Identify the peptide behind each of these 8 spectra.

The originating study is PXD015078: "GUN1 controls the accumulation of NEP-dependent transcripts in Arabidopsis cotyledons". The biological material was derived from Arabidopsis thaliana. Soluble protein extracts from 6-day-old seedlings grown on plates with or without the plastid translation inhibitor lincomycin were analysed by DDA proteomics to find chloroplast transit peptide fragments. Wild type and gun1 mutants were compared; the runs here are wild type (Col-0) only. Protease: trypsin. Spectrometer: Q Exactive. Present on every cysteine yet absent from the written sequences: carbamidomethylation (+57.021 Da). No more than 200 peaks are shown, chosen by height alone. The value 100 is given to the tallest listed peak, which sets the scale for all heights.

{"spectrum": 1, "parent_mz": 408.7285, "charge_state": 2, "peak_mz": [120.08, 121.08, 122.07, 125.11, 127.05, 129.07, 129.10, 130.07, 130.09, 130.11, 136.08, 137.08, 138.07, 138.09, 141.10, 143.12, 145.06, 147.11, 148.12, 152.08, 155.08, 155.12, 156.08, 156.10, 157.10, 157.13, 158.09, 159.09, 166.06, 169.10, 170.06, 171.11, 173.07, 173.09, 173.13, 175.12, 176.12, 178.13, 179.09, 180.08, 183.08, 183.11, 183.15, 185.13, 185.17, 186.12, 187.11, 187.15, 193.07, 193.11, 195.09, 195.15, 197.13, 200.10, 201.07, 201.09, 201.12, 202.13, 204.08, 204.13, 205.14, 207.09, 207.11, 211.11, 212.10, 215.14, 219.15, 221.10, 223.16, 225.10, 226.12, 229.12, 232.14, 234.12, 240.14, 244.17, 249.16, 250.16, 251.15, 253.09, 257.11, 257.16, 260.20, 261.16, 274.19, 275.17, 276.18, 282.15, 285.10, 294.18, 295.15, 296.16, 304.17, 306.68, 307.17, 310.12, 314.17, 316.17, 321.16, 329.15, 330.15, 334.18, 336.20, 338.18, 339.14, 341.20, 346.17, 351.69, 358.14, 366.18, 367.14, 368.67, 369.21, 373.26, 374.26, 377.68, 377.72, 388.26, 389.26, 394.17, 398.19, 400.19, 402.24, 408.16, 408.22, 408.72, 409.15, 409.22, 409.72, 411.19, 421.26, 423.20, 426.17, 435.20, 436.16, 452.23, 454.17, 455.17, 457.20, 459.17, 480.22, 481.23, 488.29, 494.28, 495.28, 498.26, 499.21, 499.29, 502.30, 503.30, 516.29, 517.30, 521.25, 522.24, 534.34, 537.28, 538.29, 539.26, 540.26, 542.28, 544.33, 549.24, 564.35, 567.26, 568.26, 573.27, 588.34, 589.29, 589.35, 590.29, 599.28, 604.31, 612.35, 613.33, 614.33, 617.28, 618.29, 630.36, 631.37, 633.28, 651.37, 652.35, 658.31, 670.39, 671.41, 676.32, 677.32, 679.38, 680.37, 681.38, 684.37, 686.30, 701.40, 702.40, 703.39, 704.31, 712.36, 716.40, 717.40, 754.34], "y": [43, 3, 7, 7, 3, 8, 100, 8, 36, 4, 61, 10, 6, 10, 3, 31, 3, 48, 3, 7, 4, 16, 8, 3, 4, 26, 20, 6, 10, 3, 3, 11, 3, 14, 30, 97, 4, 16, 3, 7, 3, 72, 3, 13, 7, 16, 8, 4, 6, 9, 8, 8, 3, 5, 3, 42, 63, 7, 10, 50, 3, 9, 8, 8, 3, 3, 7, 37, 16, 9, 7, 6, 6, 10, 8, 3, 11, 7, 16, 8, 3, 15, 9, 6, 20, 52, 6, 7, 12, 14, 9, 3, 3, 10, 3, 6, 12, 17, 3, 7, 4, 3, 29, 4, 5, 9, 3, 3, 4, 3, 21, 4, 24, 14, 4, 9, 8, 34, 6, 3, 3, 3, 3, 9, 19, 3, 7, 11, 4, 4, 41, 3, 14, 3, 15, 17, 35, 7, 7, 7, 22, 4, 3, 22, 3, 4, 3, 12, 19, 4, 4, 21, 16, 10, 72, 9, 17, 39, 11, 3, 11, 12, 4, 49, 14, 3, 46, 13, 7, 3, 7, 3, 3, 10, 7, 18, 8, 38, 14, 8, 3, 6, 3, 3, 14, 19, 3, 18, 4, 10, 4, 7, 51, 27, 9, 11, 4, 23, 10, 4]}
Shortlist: {"EVAEIAGK": "confident, 99%"}
Residues whose order the peaks leave open: E1-V2
Labelled peaks: y1-H2O (129.10), y1-NH3 (130.09), y1-H2O+i (130.11), y1 (147.11), y1+i (148.12), y2-H2O (186.12), y2-NH3 (187.11), a2 (201.12), a2+i (202.13), y2 (204.13), y2+i (205.14), b2-H2O (211.11), b2 (229.12), y3-H2O (257.16), y3 (275.17), y3+i (276.18), b3-H2O (282.15), y4 (388.26), b4-H2O (411.19), y5-H2O (499.29), y5 (517.30), y6 (588.34), y6+i (589.35)

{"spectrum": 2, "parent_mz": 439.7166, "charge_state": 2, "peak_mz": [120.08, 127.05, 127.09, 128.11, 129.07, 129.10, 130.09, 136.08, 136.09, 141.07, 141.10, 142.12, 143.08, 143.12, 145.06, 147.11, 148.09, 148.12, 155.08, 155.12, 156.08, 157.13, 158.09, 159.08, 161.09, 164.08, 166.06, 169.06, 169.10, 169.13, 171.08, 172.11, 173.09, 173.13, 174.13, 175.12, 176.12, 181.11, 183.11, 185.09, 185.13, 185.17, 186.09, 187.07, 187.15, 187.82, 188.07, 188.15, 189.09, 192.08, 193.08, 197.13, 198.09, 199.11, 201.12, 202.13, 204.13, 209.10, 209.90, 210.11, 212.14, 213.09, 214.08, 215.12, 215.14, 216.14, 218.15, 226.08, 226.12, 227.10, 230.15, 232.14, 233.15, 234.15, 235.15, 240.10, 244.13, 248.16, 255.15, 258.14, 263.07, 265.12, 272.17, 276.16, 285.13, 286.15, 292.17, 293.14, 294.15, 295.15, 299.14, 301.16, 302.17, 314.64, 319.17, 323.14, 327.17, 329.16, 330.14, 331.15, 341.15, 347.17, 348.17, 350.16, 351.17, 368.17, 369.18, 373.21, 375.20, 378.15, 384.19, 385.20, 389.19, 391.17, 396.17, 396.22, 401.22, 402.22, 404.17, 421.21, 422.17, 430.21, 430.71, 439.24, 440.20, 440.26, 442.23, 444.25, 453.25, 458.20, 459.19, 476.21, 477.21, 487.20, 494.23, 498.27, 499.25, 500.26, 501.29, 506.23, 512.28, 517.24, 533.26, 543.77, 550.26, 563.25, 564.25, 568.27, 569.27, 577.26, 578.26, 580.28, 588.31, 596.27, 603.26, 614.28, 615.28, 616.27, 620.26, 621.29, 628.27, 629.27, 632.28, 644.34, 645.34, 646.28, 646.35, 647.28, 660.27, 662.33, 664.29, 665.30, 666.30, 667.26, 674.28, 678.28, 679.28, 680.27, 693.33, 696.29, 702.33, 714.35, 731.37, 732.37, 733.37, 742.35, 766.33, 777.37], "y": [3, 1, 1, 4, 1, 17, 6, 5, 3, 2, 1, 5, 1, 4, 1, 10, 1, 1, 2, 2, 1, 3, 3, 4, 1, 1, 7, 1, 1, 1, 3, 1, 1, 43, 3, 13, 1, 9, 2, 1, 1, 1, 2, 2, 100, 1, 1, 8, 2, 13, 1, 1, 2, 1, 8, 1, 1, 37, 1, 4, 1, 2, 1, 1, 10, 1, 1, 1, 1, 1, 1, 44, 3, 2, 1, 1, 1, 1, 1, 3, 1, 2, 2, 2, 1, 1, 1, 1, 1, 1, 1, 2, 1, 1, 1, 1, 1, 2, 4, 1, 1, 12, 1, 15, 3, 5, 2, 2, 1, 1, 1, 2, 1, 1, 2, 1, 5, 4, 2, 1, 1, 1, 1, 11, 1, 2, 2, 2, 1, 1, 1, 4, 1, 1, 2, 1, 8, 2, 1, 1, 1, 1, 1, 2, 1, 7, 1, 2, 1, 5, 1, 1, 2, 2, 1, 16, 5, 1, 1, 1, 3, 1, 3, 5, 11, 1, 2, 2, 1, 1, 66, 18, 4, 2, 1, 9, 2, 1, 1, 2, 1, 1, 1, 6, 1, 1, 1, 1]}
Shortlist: {"TITSEDGR": "confident, 99%"}
Residues whose order the peaks leave open: T3-S4
Labelled peaks: y1-NH3 (158.09), TS-CO internal (161.09), TS-H2O internal (171.08), y1 (175.12), y1+i (176.12), a2 (187.15), a2+i (188.15), TS internal (189.09), b2-H2O (197.13), y2-NH3 (215.12), b2 (215.14), y2 (232.14), y2+i (233.15), ITS internal (302.17), y3-H2O (329.16), y3-NH3 (330.14), y3 (347.17), y3+i (348.17), y7^2 (389.19), p-H2O^2 (430.71), y4-H2O (458.20), y4-NH3 (459.19), y4 (476.21), y6-H2O (646.28), y6 (664.29), y6+i (665.30), y6+2i (666.30), y7 (777.37)

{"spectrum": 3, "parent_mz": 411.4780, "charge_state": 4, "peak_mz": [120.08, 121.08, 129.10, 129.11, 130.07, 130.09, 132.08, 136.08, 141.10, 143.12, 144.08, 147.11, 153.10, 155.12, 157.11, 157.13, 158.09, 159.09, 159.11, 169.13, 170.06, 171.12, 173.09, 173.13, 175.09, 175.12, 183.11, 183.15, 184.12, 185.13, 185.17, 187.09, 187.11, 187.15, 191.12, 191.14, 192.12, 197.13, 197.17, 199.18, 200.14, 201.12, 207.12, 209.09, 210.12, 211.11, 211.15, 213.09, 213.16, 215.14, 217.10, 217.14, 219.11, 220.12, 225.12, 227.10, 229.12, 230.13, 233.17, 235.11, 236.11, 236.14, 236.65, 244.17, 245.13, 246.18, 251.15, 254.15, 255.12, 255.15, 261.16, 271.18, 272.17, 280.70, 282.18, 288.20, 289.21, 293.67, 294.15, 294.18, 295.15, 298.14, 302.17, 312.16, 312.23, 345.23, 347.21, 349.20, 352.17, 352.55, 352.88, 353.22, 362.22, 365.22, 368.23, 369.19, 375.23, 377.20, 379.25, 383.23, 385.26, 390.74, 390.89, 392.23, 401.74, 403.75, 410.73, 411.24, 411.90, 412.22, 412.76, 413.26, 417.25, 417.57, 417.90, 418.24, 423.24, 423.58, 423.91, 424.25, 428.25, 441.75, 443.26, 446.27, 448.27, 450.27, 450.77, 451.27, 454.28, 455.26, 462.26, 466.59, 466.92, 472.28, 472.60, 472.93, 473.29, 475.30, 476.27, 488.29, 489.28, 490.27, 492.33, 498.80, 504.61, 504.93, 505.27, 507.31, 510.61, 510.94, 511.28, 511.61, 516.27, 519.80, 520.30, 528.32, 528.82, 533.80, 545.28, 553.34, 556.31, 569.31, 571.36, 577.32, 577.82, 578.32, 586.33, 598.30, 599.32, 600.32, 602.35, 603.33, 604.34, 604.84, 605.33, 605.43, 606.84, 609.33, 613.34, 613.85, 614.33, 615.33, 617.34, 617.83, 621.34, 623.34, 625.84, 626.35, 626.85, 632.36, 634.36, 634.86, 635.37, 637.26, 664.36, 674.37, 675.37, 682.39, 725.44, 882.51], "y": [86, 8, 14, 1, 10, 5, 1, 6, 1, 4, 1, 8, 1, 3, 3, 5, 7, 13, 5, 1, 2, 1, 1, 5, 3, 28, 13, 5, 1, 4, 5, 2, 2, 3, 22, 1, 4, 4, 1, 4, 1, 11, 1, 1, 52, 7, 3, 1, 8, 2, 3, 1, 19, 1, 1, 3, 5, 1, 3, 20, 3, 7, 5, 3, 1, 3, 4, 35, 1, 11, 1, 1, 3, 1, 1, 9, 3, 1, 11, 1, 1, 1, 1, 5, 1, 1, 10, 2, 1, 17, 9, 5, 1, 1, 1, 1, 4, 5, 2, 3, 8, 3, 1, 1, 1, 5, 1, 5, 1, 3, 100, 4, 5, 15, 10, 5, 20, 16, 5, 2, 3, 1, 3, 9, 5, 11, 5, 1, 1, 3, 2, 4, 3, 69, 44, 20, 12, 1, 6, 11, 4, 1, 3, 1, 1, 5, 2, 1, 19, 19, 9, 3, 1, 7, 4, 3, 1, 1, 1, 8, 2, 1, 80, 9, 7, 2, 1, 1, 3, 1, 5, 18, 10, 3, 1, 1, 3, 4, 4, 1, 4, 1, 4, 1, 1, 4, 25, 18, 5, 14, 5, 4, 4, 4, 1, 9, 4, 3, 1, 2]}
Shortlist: {"LDFPDRPFNRPLR": "confident, 99%"}
Residues whose order the peaks leave open: F8-R10
Labelled peaks: imm F (120.08), imm F+i (121.08), imm R (129.11), y1-H2O (157.11), y1-NH3 (158.09), y1 (175.12), a2 (201.12), b2-H2O (211.11), b2 (229.12), y2 (288.20), y2+i (289.21), y8^3 (352.55), y8^3+i (352.88), y8^3+2i (353.22), y3-NH3 (368.23), PDR internal (369.19), y3 (385.26), y9^3 (390.89), y6^2 (401.74), y10^3 (423.24), y10^3+i (423.58), y7-NH3^2 (441.75), y7^2 (450.27), y7^2+i (450.77), y7^2+2i (451.27), b12^3 (490.27), y12^3 (510.61), y12^3+i (510.94), y12^3+2i (511.28), y12^3+3i (511.61), y8-NH3^2 (519.80), y8-NH3^2+i (520.30), y8^2 (528.32), y8^2+i (528.82), y9-NH3^2 (577.32), y9-NH3^2+i (577.82), y9-NH3^2+2i (578.32), y10-NH3^2 (625.84), y10-NH3^2+i (626.35), y10-NH3^2+2i (626.85), y10^2 (634.36), y10^2+i (634.86), y7-NH3 (882.51)

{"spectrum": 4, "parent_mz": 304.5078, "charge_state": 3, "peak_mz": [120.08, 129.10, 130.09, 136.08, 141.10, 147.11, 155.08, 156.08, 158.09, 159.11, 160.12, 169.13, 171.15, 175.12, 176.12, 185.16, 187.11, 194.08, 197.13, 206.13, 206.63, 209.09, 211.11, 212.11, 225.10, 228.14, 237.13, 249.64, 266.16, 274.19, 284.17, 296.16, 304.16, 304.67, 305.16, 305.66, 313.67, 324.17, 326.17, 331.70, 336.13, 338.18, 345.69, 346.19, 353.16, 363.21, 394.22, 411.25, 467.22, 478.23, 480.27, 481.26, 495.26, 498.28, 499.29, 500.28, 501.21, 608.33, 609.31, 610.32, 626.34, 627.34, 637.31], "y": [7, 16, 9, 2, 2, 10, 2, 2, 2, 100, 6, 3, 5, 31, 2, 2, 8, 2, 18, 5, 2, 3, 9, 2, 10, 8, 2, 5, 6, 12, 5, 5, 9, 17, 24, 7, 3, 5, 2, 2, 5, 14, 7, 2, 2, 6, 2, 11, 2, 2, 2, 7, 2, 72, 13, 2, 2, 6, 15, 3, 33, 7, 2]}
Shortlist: {"SVVQSHVR": "confident, 99%"}
Residues whose order the peaks leave open: S1-V2
Labelled peaks: y1-NH3 (158.09), a2 (159.11), a2+i (160.12), y1 (175.12), y1+i (176.12), b2 (187.11), y3^2 (206.13), y3^2+i (206.63), SH internal (225.10), VQ internal (228.14), HV internal (237.13), y4^2 (249.64), y2 (274.19), y5^2 (313.67), SHV internal (324.17), QSH internal (353.16), y6^2 (363.21), y3-NH3 (394.22), y3 (411.25), y4-H2O (480.27), y4-NH3 (481.26), y4 (498.28), y4+i (499.29), y4+2i (500.28), y5-H2O (608.33), y5-NH3 (609.31), y5-NH3+i (610.32), y5 (626.34), y5+i (627.34)

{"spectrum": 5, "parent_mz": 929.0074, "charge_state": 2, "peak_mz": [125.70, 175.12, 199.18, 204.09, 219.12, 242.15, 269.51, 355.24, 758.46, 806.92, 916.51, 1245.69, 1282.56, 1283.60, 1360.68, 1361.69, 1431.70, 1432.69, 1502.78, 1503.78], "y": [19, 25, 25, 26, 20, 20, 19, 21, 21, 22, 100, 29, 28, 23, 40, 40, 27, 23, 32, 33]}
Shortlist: {"ILQAADTDISALVEIER": "fairly confident, 90%"}
Residues whose order the peaks leave open: I1-Q3, T7-I9, S10-E16
Labelled peaks: y1 (175.12), a2 (199.18), LQ internal (242.15), b3 (355.24), y15-H2O^2 (806.92), y8 (916.51), y11 (1245.69), y12 (1360.68), y12+i (1361.69), y13 (1431.70), y14 (1502.78), y14+i (1503.78)

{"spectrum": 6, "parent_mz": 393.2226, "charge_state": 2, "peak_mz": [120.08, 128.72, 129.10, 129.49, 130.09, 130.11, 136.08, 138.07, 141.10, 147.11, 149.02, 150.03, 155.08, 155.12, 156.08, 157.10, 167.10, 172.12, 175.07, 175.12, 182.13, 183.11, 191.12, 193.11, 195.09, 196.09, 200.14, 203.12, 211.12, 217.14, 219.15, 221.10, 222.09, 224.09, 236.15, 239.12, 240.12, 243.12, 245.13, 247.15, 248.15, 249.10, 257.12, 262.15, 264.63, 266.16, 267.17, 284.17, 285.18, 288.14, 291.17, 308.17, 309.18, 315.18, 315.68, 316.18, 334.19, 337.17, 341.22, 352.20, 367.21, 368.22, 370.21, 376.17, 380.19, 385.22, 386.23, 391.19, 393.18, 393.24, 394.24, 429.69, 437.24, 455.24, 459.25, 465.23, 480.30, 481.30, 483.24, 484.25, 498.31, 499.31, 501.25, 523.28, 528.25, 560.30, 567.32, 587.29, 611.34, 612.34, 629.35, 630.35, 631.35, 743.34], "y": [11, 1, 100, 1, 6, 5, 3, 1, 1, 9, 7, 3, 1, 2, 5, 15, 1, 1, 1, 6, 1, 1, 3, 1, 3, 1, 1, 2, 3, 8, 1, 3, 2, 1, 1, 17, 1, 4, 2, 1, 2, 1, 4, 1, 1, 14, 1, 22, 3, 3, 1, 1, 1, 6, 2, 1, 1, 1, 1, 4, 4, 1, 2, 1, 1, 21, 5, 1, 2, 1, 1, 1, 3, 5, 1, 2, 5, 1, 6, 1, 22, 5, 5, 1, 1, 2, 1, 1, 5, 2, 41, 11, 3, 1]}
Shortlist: {"GVMLTHK": "confident, 99%"}
Residues whose order the peaks leave open: G1-V2
Labelled peaks: a2 (129.10), y1-NH3 (130.09), a2+i (130.11), y1 (147.11), b2 (157.10), TH-CO internal (211.12), ML-CO internal (217.14), TH-H2O internal (221.10), TH internal (239.12), TH internal+i (240.12), ML internal (245.13), y2-H2O (266.16), y2-H2O+i (267.17), y2 (284.17), y2+i (285.18), b3 (288.14), y5^2 (315.18), y5^2+i (315.68), y5^2+2i (316.18), LTH-H2O internal (334.19), LTH internal (352.20), y3-H2O (367.21), y3-H2O+i (368.22), y3 (385.22), y3+i (386.23), y4-H2O (480.30), y4-H2O+i (481.30), MLTH internal (483.24), MLTH internal+i (484.25), y4 (498.31), y4+i (499.31), y5-H2O (611.34), y5-H2O+i (612.34), y5 (629.35), y5+i (630.35), y5+2i (631.35)

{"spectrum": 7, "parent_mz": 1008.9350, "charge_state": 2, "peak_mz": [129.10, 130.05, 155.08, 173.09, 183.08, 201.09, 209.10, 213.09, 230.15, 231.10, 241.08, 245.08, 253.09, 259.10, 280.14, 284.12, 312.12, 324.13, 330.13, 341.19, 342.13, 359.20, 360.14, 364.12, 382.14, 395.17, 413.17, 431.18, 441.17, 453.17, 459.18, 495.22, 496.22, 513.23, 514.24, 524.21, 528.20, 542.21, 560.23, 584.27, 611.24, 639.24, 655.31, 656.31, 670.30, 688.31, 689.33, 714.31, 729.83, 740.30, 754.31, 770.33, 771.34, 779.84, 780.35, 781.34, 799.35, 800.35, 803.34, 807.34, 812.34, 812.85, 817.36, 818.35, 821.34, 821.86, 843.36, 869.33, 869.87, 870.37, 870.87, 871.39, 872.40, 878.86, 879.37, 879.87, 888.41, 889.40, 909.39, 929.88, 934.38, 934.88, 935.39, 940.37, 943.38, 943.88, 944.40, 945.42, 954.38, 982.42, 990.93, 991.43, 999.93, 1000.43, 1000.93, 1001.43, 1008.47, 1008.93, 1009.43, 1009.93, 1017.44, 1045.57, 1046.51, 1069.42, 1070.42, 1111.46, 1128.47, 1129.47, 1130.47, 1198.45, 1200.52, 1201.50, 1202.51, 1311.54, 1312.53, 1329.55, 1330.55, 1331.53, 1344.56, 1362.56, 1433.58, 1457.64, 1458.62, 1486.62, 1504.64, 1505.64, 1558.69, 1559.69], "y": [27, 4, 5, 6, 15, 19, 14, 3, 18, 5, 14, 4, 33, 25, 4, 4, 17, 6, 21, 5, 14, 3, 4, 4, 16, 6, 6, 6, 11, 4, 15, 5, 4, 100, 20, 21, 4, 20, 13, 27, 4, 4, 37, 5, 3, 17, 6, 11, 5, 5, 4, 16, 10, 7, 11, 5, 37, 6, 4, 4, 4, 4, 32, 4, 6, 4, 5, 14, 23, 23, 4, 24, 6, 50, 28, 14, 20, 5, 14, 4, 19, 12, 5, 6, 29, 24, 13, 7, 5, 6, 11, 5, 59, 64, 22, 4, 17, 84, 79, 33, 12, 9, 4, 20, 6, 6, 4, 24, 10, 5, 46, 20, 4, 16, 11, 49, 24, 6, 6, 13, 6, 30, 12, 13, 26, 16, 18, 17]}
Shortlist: {"EAEETKEAEETDAAHDEL": "confident, 99%"}
Residues whose order the peaks leave open: none
Labelled peaks: a2 (173.09), b2-H2O (183.08), b2 (201.09), AH internal (209.10), ET-H2O internal (213.09), TK internal (230.15), ET internal (231.10), EE-H2O internal (241.08), DE internal (245.08), HD internal (253.09), EE internal (259.10), AAH internal (280.14), b3-H2O (312.12), AHD internal (324.13), b3 (330.13), ETK internal (359.20), HDE-H2O internal (364.12), HDE internal (382.14), DAAH internal (395.17), a4 (431.18), b4-H2O (441.17), AHDE internal (453.17), b4 (459.18), y4-H2O (495.22), y4 (513.23), y4+i (514.24), b5-H2O (542.21), b5 (560.23), y5 (584.27), y6 (655.31), y6+i (656.31), b6-H2O (670.30), b6 (688.31), y7 (770.33), y14^2 (779.84), b7-H2O (799.35), b7-H2O+i (800.35), b15-H2O^2 (812.34), b15-H2O^2+i (812.85), b7 (817.36), b15^2 (821.34), b16-H2O^2 (869.87), b16-H2O^2+i (870.37), b16-H2O^2+2i (870.87), y8 (871.39), y8+i (872.40), b16^2 (878.86), b16^2+i (879.37), b16^2+2i (879.87), b8 (888.41), b17-H2O^2 (934.38), b17-H2O^2+i (934.88), b17-H2O^2+2i (935.39), b17^2 (943.38), b17^2+i (943.88), y17^2 (944.40), y9-H2O (982.42), p-H2O^2 (999.93), p-H2O^2+i (1000.43), p-H2O^2+2i (1000.93), p-H2O^2+3i (1001.43), p^2 (1008.93), p^2+i (1009.43), p^2+2i (1009.93), b9 (1017.44), y10-H2O (1111.46), b10-H2O (1128.47), y10 (1129.47), y10+i (1130.47), y11 (1200.52), y12-H2O (1311.54), y12-H2O+i (1312.53), y12 (1329.55), y12+i (1330.55), b12-H2O (1344.56), b12 (1362.56), b13 (1433.58), y13 (1457.64), b14-H2O (1486.62), b14 (1504.64), b14+i (1505.64), y14 (1558.69), y14+i (1559.69)

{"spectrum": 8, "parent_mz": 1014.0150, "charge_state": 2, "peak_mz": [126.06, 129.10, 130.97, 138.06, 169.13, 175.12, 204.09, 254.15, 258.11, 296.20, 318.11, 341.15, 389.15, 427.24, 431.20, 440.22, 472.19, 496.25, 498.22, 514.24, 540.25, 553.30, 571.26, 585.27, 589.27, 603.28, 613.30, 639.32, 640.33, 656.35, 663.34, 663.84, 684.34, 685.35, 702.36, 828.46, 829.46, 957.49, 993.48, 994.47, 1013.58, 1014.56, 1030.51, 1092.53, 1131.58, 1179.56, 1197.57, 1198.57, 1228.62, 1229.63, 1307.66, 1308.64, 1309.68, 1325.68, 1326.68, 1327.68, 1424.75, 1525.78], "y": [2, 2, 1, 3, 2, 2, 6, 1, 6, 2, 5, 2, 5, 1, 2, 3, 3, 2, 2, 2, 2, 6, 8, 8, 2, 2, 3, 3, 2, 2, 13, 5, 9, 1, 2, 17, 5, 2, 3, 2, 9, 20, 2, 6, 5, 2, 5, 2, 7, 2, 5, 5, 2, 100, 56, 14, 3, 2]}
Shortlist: {"LMGEATVPPSSEPQNGVVSK": "fairly confident, 90%"}
Residues whose order the peaks leave open: L1-E4, P13-K20
Labelled peaks: y1-H2O (129.10), GEA internal (258.11), MGE internal (318.11), MGEA internal (389.15), b4 (431.20), PPSSE internal (498.22), b6-H2O (585.27), b6 (603.28), y13^2 (663.34), y13^2+i (663.84), b7-H2O (684.34), b7-H2O+i (685.35), b7 (702.36), y8 (828.46), y8+i (829.46), y9 (957.49), y11 (1131.58), y12 (1228.62), y13-H2O (1307.66), y13-NH3 (1308.64), y13 (1325.68), y13+i (1326.68), y13+2i (1327.68), y14 (1424.75), y15 (1525.78)